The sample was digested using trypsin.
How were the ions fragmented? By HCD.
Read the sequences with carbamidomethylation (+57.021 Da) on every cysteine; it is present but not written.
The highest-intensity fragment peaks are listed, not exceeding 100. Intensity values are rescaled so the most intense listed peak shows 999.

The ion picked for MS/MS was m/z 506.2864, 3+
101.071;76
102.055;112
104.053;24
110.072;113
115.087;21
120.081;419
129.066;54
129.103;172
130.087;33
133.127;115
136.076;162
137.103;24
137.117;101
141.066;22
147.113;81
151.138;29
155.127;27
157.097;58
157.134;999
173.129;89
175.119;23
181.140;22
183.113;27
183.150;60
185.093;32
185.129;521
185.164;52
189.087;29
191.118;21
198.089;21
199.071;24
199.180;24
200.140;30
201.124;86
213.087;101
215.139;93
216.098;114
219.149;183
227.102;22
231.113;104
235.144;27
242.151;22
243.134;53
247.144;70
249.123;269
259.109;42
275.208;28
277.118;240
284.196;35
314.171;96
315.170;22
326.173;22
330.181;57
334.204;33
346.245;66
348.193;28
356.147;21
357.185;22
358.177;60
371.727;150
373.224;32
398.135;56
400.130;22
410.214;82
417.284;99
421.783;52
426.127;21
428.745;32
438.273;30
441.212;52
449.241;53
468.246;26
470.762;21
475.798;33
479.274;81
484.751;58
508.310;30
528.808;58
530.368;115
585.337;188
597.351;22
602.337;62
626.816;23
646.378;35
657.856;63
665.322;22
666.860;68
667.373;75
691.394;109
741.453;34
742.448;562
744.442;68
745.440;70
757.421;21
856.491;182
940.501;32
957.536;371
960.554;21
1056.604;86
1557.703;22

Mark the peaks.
[(147.113, "y1 +K"), (275.208, "y2 +K"), (346.245, "y3 +A"), (417.284, "y4 +A"), (530.368, "y5 +I"), (742.448, "y7 +PD"), (371.727, "y7^2+"), (856.491, "y8 +N"), (428.745, "y8^2+"), (957.536, "y9 +T"), (479.274, "y9^2+"), (1056.604, "y10 +V"), (528.808, "y10^2+"), (602.337, "y11^2+ +F"), (666.860, "y12^2+ +E"), (185.129, "b2 +AL"), (314.171, "b3 +E"), (129.103, "y1-18"), (130.087, "y1-17"), (940.501, "y9-17"), (470.762, "y9-17^2+"), (657.856, "y12-18^2+"), (157.134, "a2"), (173.129, "int(VT-28)"), (183.113, "int(VT-18)"), (185.093, "int(PD-28)"), (198.089, "int(TN-18)"), (200.140, "int(AK)"), (201.124, "int(VT)"), (213.087, "int(PD)"), (215.139, "int(LE-28)"), (216.098, "int(TN)"), (219.149, "int(FV-28)"), (243.134, "int(LE)"), (247.144, "int(FV)"), (249.123, "int(EF-28)"), (259.109, "int(EF-18)"), (277.118, "int(EF)"), (326.173, "int(PDI)"), (330.181, "int(FVT-18)"), (348.193, "int(FVT)"), (468.246, "int(PDIAA)"), (102.055, "imm. E"), (120.081, "imm. F")]

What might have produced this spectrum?
ALEFVTNPDIAAKK
Match confidence: 0.99

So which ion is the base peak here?
m/z 157.134 is labelled a2, which refers to the first 2 residues (AL), charge 1+, minus CO.

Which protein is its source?
Small subunit processome component 20 homolog (UTP20, O75691), residues 2732 to 2745.